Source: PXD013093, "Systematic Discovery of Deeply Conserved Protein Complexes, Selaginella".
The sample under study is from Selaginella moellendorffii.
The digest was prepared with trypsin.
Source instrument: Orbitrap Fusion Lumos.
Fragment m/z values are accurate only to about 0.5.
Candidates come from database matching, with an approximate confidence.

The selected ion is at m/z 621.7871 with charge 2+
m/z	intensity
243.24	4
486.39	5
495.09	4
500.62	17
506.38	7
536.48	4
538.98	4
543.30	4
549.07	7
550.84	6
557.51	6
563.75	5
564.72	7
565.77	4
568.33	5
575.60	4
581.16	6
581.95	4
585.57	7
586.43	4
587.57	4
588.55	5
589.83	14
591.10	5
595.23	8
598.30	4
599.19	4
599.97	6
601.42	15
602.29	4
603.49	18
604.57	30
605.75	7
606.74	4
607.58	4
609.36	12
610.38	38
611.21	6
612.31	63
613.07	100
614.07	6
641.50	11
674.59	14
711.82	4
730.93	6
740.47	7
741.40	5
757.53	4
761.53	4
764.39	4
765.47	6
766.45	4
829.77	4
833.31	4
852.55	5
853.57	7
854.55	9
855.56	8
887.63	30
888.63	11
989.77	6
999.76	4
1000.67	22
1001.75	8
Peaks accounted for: 641.50 y5 | 740.47 y6 +V | 887.63 y7 +M[+15.9949] | 1000.67 y8 +I | 243.24 b3 +NGA | 486.39 b5-NH3 | 613.07 p-H2O^2+ | 888.63 y7 13C | 1001.75 y8 13C
Candidate peptides: {"NGAIM[+15.9949]VDEYSK": "99%"}
Elemental formula: C52H83N13O20S
Precursor mass error: -0.1 ppm
Backbone bonds with an ion: 4 of 10
Neutral mass: 1241.560 Da
Order taken from the database: N1-A3, D7-K11